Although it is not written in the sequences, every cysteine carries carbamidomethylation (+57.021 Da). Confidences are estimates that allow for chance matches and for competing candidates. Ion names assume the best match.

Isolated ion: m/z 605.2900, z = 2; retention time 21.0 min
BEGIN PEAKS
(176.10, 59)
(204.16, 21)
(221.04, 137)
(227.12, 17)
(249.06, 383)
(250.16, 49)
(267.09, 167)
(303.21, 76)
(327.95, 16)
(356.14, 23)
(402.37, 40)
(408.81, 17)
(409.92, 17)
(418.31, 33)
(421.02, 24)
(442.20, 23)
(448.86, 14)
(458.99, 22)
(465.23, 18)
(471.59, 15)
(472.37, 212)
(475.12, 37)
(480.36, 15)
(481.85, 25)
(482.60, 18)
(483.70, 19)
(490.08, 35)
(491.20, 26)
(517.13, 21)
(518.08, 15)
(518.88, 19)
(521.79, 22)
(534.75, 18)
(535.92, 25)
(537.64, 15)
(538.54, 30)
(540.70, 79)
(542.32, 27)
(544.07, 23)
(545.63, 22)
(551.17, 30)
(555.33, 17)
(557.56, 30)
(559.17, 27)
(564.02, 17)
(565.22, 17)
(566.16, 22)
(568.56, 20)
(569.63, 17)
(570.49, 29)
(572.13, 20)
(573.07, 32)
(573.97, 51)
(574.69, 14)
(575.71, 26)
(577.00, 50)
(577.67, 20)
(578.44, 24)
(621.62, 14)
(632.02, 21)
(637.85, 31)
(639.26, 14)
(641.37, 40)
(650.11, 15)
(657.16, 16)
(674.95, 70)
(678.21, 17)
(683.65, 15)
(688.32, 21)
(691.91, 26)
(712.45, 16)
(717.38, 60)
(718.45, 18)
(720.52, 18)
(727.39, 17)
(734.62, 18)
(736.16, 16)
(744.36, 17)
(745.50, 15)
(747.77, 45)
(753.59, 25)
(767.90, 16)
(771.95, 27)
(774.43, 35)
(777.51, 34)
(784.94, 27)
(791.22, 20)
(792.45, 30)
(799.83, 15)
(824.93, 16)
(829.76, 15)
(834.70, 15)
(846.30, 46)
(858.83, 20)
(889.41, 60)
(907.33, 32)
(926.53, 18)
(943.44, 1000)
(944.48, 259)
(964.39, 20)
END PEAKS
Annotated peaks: 303.21 = y3+ +GVK, 418.31 = y4+ +D, 717.38 = y7+ +EAV, 943.44 = y9+ +PE, 472.37 = y9++, 267.09 = b2+ +EH, 792.45 = b7+, 907.33 = b8+ +D, 964.39 = b9+ +G, 249.06 = b2-H2O+, 475.12 = b4-H2O+, 889.41 = b8-H2O+, 718.45 = y7+ M+1, 944.48 = y9+ M+1
Possible sequences: {"EHPEEAVDGVK": "99%"}
PTMs: none
Theoretical neutral mass: 1208.5673 Da
Backbone bonds with an ion: 5 of 10
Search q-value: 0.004
Source protein: Proton/peptide symporter family protein (MXAN_2608, Q1D946)
Residues: 243-253
Precursor neutral mass: 1208.565 Da

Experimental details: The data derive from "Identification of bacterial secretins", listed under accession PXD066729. The sample: organism: Myxococcus xanthus; strain: DK1622; material: cell envelope. Enzyme used for proteolysis: trypsin. Fragment spectra were generated by CID and measured on LTQ Orbitrap Elite. Fragment tolerance: 0.5 m/z.